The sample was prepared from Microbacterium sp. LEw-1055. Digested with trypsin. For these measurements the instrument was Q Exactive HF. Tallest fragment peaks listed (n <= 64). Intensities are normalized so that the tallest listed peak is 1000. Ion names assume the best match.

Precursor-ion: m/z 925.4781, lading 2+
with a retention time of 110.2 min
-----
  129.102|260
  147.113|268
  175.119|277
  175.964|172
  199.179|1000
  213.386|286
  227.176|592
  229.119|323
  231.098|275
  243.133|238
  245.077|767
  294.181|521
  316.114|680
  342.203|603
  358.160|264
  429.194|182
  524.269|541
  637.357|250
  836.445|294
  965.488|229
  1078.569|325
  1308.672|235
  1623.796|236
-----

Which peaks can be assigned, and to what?
- 147.11: y1+
- 294.18: y2+
- 524.27: y4+
- 637.36: y5+
- 836.45: y7+
- 965.49: y8+
- 1078.57: y9+
- 1308.67: y11+
- 1623.80: y14+
- 227.18: b2+
- 342.20: b3+
- 129.10: y1-H2O+
- 199.18: a2+
- 229.12: int. LD
- 231.10: int. TE
- 243.13: int. EL
- 245.08: int. DE
- 316.11: int. DEA
- 358.16: int. LDE

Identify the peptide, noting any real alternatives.
ILDEATELEAQITEFK, 99%